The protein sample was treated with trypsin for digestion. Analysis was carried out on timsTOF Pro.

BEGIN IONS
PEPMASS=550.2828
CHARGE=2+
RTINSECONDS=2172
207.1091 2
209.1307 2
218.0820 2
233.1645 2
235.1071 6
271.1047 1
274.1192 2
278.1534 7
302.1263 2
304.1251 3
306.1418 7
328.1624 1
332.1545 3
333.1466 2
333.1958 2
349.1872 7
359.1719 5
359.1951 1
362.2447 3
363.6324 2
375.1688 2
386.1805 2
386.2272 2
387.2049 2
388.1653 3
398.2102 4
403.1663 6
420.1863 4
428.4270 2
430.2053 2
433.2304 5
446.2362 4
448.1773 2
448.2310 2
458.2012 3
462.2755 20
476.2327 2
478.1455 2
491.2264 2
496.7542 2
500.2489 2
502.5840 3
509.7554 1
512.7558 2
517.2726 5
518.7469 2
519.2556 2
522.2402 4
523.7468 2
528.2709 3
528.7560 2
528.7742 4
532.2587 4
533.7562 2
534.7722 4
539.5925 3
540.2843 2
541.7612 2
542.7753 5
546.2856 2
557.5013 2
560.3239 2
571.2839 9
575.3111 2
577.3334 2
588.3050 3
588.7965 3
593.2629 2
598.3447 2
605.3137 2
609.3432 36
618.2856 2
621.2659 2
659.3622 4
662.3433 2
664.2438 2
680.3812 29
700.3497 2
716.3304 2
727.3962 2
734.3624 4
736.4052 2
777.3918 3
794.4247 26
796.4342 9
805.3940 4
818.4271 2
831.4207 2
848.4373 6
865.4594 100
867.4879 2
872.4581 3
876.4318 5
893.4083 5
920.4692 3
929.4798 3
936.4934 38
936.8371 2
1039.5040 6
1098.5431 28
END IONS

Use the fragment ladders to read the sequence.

From precursor m/z 550.2828 and charge 2+, the neutral mass comes to 1098.551 Da.

Starting from water plus a proton (19.018), the y series reads from the C-terminus:
y2 278.1534: +259.1356 = possibly K + M (order not shown)
y3 349.1872: +71.0338 = A
y4 462.2755: +113.0883 = L/I
y5 609.3432: +147.0677 = F
y6 680.3812: +71.0380 = A
y7 794.4247: +114.0435 = N
y8 865.4594: +71.0347 = A
y9 936.4934: +71.0340 = A
Whole peptide (MH+) minus the last y ion: 163.06 = Y

Series: b; read from: N-terminus; start: a proton (1.007):
b2 235.1071: +234.0998 = possibly A + Y, or F + S, or H + P (order not shown)
b3 306.1418: +71.0347 = A
b4 420.1863: +114.0445 = N
b5 491.2264: +71.0401 = A

Reading, N- to C-terminus: YAANAFLA[gap 259.1356] (unresolved stretches are given as masses). L = Leu or Ile.

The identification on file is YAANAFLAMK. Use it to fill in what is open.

MK weighs 259.135, for the gap of 259.1356.
Peptide mass: 1098.553 Da (calculated).

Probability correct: 0.99
Explained peaks: y2 = 278.1534, y3 = 349.1872, y4 = 462.2755, y5 = 609.3432, y6 = 680.3812, y7 = 794.4247, y8 = 865.4594, y8++ = 433.2304, y9 = 936.4934, b2 = 235.1071, b3 = 306.1418, b4 = 420.1863, b5 = 491.2264, y7-NH3 = 777.3918, y8-NH3 = 848.4373, b4-NH3 = 403.1663, b6-NH3 = 621.2659, b7-NH3 = 734.3624, b8-NH3 = 805.3940, a2 = 207.1091, p-NH3++ = 541.7612, int(AANA) = 328.1624, int(NAFL) = 446.2362